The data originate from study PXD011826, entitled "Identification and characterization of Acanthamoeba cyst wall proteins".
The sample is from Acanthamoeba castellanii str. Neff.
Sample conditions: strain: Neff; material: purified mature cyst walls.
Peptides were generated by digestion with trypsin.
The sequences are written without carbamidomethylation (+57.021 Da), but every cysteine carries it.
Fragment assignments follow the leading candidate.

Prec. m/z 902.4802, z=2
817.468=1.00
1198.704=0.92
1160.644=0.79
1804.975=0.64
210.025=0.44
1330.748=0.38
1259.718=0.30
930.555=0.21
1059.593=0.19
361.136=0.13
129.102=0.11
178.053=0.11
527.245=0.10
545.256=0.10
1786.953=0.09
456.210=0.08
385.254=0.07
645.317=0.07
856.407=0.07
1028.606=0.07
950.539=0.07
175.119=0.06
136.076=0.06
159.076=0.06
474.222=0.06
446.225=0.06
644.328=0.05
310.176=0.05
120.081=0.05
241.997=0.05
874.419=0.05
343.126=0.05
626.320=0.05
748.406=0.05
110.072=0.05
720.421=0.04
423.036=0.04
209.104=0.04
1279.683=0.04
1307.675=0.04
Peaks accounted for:
175.12 y1 +R
385.25 y3 +PI
720.42 y6 +PTH
817.47 y7 +P
930.56 y8 +L
1059.59 y9 +E
1160.64 y10 +T
1259.72 y11 +V
1330.75 y12 +A
159.08 b2 +SA
361.14 b4 +SD
474.22 b5 +I
545.26 b6 +A
644.33 b7 +V
874.42 b9 +TE
343.13 b4-H2O
456.21 b5-H2O
527.25 b6-H2O
626.32 b7-H2O
856.41 b9-H2O
446.23 a5
110.07 imm. H
Assignment: SASDIAVTELPPTHPIR (0.99)
PTMs: none | Chemical formula: C79H130N22O26 | Theoretical neutral mass: 1802.9527 Da | Backbone bonds with an ion: 11 of 16 | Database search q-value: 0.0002 | Protein: 14-3-3 domain-containing protein (ACA1_198710, L8H373) | Protein's organism: Acanthamoeba castellanii | Observed mass: 1802.946 Da